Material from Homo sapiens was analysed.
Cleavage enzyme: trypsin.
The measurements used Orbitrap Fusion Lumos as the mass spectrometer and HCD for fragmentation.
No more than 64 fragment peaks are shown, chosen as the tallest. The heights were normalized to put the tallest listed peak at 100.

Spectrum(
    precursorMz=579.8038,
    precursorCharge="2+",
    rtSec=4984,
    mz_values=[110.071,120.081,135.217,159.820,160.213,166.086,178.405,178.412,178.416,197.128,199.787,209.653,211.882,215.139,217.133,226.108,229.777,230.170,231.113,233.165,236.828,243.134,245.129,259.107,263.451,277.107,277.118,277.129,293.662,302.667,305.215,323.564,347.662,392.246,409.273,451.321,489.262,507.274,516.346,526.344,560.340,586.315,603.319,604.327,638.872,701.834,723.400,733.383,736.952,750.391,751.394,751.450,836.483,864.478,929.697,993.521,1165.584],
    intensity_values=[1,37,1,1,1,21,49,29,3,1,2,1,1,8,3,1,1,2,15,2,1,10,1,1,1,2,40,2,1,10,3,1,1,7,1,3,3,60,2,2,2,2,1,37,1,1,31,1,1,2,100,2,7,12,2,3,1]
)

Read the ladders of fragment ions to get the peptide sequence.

The precursor ion (m/z 579.8038, charge 2+) has a neutral mass of 1157.593 Da.

With a proton (1.007) as the starting point, the b ladder from the N-terminus reads:
b1 392.246: +391.239 = S with the terminal +304.21
b2 507.274: +115.028 = D
b3 604.327: +97.053 = P
b4 751.394: +147.067 = F
b5 864.478: +113.084 = L/I
b6 993.521: +129.043 = E
Subtracting water and the last b ion from MH+: 147.07 = F

Result: [TMTpro]-SDPFLEF, 1157.593 Da (calculated). Caveat: nothing in these steps tells L from I.

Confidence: 0.99
Peak labels:
166.086: y1
392.246: b1
507.274: b2
604.327: b3
751.394: b4
864.478: b5
993.521: b6
277.118: y2-H2O
489.262: b2-H2O
586.315: b3-H2O
733.383: b4-H2O
723.400: a4
836.483: a5
215.139: LE-CO internal
217.133: PF-CO internal
243.134: LE internal
245.129: PF internal
120.081: Imm-F
305.215: intact tag